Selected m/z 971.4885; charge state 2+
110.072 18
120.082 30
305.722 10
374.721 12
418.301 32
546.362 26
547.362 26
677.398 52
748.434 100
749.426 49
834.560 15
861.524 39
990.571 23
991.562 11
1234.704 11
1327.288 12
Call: (+304.21)-LQMAIENTQGFDGVD (high)
Modified residues: a TMTpro tag on the N-terminus | Chemical formula: C77[13C]7H133N19[15N]2O29S | Monoisotopic mass: 1940.9474 Da | Precursor mass error: +7.7 ppm | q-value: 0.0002 | Protein's organism: Mus musculus | Measured neutral mass: 1940.962 Da
Fragment matches: b1 (418.301), b2 (546.362), b3 (677.398), b4 (748.434), b5 (861.524), b6 (990.571), F immonium (120.082)

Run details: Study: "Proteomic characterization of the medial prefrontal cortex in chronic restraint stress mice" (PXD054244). The sample comes from Mus musculus. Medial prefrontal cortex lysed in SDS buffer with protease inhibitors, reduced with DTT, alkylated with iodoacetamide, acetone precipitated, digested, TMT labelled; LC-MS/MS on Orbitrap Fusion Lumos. Sample conditions: material: medial prefrontal cortex. Peptides were generated by digestion with trypsin. Measurements were performed with Orbitrap Fusion Lumos as the instrument.